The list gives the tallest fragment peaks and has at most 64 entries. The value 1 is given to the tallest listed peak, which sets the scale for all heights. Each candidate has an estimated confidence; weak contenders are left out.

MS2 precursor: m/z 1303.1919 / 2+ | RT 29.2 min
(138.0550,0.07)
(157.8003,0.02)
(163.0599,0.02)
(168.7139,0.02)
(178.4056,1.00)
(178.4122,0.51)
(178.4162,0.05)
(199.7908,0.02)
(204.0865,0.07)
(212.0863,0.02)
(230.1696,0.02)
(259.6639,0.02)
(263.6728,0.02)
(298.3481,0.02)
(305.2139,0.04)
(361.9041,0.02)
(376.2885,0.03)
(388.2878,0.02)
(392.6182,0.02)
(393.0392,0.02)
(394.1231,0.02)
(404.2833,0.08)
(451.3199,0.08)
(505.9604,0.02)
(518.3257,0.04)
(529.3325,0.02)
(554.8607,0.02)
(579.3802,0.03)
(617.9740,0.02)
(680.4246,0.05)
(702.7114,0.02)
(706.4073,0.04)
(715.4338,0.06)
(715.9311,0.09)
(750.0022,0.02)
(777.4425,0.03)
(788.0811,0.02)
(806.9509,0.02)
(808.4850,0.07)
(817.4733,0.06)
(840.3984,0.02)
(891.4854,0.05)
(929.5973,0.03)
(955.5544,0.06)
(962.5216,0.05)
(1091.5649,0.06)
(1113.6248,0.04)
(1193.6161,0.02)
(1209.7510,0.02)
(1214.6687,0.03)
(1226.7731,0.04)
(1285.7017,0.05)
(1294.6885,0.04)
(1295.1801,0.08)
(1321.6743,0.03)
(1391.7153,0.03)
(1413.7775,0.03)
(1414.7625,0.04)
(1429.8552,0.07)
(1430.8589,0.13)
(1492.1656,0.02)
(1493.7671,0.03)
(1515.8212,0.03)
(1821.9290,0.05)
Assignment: (+304.21)-VNSTANAETQATSAFQTQK(+304.21) (99%)
PTMs: a TMTpro tag on the N-terminus and a TMTpro tag on K19 | Formula: C98[13C]14H183N27[15N]4O39 | Precursor mass error: +2.0 ppm | Intensity explained: 23%
What each peak is: 451.3199 (y1); 579.3802 (y2); 680.4246 (y3); 808.4850 (y4); 955.5544 (y5); 1113.6248 (y7); 1214.6687 (y8); 1285.7017 (y9); 1413.7775 (y10); 404.2833 (b1); 518.3257 (b2); 706.4073 (b4); 777.4425 (b5); 891.4854 (b6); 962.5216 (b7); 1091.5649 (b8); 1391.7153 (b11); 376.2885 (a1); 305.2139 (tag ion)

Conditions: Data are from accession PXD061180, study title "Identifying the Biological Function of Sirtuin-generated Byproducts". Derived from Homo sapiens. The proteins were cleaved with trypsin. Which instrument and fragmentation? Orbitrap Fusion Lumos and HCD.